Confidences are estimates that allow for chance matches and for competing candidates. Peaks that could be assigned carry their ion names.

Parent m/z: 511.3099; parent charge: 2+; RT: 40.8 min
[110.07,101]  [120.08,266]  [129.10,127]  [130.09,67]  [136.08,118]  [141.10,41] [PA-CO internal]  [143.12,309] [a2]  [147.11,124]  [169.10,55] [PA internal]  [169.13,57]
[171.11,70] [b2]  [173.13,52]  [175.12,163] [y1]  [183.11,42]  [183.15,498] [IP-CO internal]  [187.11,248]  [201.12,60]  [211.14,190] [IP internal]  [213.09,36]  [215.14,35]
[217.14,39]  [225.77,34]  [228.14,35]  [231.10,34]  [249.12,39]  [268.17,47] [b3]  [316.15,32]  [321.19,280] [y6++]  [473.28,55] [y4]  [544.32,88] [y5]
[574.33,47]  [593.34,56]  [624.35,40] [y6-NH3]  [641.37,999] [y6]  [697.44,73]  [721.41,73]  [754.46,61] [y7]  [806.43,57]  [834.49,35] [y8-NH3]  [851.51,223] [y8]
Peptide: GIPLPANALR
Estimated confidence: secure, 99%
Runners-up: n/a
Mods: none
Elemental formula: C46H80N14O12
Intensity explained: 63%
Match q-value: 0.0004
Order not shown by the fragments: G1-I2, N7-L9

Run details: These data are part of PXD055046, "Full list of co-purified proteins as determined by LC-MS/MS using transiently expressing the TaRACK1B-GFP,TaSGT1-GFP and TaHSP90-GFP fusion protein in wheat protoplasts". The sample was taken from Triticum aestivum. The sample: material: protoplasts; genotype: transient expression of TaSGT1-GFP; treatment: bait TaSGT1-GFP; time: 16 h after transfection; extract: immunoprecipitation eluate. The protein sample was treated with trypsin for digestion. Ion dissociation was performed by HCD.